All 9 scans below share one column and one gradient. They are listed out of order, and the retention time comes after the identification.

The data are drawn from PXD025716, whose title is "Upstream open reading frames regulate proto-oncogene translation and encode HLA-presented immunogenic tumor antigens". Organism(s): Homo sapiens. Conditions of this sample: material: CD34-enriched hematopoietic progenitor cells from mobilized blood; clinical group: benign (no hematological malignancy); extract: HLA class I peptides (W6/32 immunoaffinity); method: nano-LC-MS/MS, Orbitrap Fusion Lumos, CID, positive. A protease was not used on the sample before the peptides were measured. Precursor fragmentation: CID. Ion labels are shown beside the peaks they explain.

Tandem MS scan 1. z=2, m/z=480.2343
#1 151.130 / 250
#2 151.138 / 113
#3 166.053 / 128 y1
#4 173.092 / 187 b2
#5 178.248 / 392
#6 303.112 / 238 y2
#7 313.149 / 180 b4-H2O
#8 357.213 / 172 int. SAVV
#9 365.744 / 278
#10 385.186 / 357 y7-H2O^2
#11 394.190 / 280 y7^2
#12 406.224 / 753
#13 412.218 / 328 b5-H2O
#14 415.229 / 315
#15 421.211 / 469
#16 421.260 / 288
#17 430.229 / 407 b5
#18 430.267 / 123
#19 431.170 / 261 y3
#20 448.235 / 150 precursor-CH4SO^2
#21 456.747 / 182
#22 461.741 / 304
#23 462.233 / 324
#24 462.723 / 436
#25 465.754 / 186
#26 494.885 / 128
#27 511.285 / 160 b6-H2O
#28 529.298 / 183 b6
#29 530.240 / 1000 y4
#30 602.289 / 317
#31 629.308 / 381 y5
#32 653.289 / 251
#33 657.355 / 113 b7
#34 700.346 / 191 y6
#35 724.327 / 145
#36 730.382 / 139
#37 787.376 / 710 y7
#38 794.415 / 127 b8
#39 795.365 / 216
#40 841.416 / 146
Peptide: TASAVVQHM(ox) (almost certain, 99%)
RT (min): 18.5

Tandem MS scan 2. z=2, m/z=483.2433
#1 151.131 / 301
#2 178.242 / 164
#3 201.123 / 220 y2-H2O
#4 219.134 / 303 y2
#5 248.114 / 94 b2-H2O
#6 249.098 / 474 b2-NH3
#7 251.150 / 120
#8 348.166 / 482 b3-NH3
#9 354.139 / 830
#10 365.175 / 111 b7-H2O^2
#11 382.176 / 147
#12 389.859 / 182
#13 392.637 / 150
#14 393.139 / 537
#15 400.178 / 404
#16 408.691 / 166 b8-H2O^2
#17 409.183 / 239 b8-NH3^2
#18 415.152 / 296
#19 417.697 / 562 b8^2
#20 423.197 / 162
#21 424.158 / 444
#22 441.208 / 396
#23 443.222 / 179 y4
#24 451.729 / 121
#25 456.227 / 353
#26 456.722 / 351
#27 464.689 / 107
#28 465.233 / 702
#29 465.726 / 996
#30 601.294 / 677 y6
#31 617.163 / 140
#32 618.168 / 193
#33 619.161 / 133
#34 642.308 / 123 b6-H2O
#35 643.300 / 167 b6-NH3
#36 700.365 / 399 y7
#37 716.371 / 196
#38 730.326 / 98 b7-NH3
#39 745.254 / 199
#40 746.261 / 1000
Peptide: QHVGTHSSL (almost certain, 99%)
RT (min): 14.0

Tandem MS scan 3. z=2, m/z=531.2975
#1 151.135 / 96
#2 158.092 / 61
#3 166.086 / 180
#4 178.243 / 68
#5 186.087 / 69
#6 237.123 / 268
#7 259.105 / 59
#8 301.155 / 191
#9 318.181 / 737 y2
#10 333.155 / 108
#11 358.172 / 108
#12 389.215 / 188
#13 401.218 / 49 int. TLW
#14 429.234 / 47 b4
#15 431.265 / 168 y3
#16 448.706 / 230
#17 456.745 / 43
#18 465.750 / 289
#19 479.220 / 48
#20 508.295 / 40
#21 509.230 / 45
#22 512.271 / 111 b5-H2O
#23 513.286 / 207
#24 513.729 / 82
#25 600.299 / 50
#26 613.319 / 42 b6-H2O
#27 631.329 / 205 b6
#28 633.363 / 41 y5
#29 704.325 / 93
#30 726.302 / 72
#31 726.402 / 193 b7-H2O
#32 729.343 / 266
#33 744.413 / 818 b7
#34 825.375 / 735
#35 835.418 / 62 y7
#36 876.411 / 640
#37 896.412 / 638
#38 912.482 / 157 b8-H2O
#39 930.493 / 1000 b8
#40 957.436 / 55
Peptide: ILSDTTLWL (almost certain, 99%)
RT (min): 87.2

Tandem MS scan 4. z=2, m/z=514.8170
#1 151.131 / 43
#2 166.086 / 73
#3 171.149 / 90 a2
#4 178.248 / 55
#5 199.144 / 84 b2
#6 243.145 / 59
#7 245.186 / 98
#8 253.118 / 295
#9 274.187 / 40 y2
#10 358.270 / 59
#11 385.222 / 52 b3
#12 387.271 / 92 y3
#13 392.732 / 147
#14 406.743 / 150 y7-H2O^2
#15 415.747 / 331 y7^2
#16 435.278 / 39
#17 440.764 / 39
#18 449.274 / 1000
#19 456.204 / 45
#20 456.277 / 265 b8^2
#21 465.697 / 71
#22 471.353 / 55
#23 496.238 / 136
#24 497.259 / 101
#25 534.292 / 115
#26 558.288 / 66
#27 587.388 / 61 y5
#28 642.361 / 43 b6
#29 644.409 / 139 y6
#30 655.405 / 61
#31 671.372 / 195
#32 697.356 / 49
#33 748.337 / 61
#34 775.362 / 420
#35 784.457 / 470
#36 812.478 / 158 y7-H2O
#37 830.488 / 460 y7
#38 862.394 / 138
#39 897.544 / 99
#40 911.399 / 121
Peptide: VVWGTVIRV (almost certain, 99%)
RT (min): 63.9

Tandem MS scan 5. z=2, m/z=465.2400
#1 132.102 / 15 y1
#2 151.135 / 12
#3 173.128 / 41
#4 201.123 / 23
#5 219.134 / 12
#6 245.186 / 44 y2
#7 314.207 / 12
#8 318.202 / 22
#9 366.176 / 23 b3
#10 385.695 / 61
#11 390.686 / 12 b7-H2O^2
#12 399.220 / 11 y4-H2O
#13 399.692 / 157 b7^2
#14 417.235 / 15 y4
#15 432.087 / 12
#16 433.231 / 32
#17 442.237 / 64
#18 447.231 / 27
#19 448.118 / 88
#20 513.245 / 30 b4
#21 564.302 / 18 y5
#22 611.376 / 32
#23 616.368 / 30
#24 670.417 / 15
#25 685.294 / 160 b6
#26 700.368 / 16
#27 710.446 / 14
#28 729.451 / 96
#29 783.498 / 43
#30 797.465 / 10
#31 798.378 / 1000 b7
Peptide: DHIFGDIL (almost certain, 99%)
Another precursor seems to contribute: SLLDKIIGA (2+), giving b2 201.12, b3 314.21, y6 616.37, b6 670.42, y7 729.45, b7 783.50
RT (min): 70.9

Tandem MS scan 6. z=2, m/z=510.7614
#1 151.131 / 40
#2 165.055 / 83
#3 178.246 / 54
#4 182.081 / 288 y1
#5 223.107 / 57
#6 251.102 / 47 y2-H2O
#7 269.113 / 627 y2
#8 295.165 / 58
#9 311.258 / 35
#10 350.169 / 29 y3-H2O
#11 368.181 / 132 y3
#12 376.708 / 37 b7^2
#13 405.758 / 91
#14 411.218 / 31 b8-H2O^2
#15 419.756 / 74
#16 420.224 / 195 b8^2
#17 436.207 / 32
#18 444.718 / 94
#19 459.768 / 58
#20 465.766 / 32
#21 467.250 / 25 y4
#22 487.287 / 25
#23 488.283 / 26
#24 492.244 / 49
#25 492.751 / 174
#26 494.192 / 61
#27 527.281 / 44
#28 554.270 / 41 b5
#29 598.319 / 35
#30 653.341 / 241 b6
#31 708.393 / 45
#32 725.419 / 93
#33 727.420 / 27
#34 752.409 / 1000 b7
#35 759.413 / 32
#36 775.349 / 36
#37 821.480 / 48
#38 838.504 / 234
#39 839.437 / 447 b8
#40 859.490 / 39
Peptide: HPTAFVVSY (almost certain, 99%)
Another precursor seems to contribute: TPIKDGILY (2+), giving y2 295.17, y6 708.39, b7 725.42, y7 821.48, b8 838.50
RT (min): 48.4

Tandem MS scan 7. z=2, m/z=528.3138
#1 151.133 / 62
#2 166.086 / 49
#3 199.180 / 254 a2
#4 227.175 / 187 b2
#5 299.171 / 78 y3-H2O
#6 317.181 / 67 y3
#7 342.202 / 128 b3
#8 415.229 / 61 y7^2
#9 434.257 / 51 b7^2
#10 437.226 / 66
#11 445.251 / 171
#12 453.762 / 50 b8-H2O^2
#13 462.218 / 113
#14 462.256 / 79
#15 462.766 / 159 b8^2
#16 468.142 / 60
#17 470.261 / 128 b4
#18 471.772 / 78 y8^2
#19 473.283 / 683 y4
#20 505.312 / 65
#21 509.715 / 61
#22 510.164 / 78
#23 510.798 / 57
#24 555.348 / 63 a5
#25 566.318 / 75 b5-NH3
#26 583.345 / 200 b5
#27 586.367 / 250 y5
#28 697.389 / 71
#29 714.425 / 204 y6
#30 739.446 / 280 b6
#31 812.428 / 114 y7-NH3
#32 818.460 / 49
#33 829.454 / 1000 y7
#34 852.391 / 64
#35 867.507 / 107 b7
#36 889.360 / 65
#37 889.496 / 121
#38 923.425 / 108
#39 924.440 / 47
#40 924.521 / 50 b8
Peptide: LLDQIRQGI (almost certain, 99%)
RT (min): 52.3

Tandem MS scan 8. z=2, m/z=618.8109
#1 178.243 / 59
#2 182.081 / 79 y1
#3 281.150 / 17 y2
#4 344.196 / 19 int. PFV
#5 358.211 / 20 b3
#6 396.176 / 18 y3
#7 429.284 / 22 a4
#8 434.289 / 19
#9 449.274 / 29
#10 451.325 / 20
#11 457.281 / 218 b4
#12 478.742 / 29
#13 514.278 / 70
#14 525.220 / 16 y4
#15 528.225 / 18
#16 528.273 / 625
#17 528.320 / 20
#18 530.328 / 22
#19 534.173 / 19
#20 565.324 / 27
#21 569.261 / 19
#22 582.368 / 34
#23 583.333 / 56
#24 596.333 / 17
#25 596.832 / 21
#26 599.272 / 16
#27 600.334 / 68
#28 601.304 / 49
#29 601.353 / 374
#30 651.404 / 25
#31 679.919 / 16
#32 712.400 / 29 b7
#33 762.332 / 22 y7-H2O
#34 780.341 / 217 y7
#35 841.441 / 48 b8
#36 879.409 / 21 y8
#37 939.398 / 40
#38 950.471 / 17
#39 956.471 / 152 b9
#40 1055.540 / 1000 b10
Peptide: LPFVPSAEDVY (almost certain, 99%)
RT (min): 78.8

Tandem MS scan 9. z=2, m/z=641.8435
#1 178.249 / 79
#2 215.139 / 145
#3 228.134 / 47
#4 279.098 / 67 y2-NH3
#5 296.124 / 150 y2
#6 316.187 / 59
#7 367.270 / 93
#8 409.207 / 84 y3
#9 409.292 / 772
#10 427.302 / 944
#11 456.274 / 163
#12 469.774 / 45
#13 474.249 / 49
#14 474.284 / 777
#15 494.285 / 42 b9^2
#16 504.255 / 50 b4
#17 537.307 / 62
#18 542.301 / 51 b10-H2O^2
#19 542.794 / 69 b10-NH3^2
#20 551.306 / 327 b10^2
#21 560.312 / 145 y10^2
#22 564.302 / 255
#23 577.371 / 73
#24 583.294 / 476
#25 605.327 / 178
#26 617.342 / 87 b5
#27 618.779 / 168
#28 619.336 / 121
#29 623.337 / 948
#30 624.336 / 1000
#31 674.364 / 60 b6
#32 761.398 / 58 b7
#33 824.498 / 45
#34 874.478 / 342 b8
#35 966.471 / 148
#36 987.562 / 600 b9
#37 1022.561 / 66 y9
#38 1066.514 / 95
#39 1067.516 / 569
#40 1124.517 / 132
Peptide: YPSRIGSIINY (almost certain, 99%)
RT (min): 57.0